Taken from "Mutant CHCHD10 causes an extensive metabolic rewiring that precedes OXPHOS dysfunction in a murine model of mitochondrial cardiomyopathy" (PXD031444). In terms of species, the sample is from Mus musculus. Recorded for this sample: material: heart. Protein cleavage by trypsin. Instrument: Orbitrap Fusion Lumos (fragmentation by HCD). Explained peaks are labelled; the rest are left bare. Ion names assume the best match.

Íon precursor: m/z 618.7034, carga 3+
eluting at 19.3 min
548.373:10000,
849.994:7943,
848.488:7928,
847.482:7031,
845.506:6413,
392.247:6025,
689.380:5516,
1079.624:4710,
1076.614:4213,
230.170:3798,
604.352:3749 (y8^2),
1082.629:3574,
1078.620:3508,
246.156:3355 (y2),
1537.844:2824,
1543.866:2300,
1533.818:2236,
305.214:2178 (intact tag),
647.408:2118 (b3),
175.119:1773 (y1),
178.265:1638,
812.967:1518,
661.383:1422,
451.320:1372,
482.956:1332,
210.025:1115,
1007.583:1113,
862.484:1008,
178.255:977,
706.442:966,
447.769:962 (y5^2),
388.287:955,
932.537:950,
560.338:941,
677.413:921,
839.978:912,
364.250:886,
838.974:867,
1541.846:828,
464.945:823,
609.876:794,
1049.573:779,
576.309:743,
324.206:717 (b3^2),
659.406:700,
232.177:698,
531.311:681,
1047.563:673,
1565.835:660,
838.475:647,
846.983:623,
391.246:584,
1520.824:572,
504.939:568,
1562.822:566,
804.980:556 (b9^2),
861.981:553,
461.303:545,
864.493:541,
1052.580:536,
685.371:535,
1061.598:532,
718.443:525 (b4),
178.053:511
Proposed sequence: VK(tmtpro)DALEK(tmtpro)SEAR
How sure: about even
Close rivals: none close